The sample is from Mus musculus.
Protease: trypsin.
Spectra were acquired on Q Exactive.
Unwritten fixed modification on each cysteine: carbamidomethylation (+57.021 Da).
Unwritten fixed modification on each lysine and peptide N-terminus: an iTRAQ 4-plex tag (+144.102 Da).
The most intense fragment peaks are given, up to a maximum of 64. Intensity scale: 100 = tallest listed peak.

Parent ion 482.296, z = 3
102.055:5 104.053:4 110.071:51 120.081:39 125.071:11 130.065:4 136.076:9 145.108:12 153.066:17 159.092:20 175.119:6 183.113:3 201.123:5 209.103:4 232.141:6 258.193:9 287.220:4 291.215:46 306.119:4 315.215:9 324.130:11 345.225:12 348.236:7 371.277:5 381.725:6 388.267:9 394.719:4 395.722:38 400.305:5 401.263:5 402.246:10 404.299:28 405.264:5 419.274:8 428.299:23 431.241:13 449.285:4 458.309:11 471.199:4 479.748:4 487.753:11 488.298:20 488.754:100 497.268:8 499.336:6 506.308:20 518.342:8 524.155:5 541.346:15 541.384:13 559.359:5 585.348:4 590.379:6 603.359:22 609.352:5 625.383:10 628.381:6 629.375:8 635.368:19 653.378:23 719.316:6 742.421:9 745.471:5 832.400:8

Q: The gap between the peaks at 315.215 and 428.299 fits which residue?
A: Observed difference: 113.084. Matching residue: leucine or isoleucine (L/I). Residue mass: 113.084.

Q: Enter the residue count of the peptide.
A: It has 12 residues.

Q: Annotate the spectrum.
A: {"imm F": 120.081, "whole tag": 145.108, "a2": 287.220, "y1": 291.215, "b2": 315.215, "y2": 348.236, "a3": 400.305, "b3": 428.299, "y3": 449.285, "y4-H2O": 488.298, "y4": 506.308, "b4": 541.384, "y5-H2O": 585.348, "y5": 603.359, "b6": 745.471}

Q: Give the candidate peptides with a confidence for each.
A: GILLFGPPGTGK
Match confidence: secure, 99%

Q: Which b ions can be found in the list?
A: b2, b3, b4 and b6.

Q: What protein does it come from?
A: Fidgetin-like protein 1 (Fignl1, Q8BPY9), residues 445 to 456; number of other genes with the same peptide: 2.